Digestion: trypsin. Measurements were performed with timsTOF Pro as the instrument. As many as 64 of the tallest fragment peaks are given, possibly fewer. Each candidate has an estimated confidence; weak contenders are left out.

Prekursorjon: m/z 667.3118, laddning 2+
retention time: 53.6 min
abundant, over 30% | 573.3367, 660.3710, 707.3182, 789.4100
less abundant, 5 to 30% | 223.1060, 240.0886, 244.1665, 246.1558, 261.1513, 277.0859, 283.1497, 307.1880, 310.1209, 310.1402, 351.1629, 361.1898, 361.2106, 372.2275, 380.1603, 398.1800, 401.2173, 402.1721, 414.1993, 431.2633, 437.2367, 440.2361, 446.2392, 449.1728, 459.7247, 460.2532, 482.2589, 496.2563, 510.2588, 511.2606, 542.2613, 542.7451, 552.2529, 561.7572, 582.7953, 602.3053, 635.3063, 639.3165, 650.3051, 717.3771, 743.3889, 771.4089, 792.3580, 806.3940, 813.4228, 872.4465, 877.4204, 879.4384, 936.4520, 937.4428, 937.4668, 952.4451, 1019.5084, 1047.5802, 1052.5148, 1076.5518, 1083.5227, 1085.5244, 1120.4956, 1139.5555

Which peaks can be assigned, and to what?
- 246.1558: y2
- 361.1898: y3
- 460.2532: y4
- 573.3367: y5
- 660.3710: y6
- 789.4100: y7
- 936.4520: y8
- 1083.5227: y9
- 542.2613: y9++
- 771.4089: y7-H2O
- 872.4465: y8-CH4SO
- 459.7247: y8-H2O++
- 380.1603: b3-H2O
- 223.1060: a2
- 277.0859: internal-M(ox)E

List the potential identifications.
SYFM(ox)ESLVDAR - confident

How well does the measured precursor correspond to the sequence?
The error is +5.3 ppm, given a calculated m/z of 667.3083.

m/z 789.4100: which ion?
m/z 789.4100 = y7; the last 7 residues (ESLVDAR), charge 1+.

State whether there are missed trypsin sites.
The peptide contains none.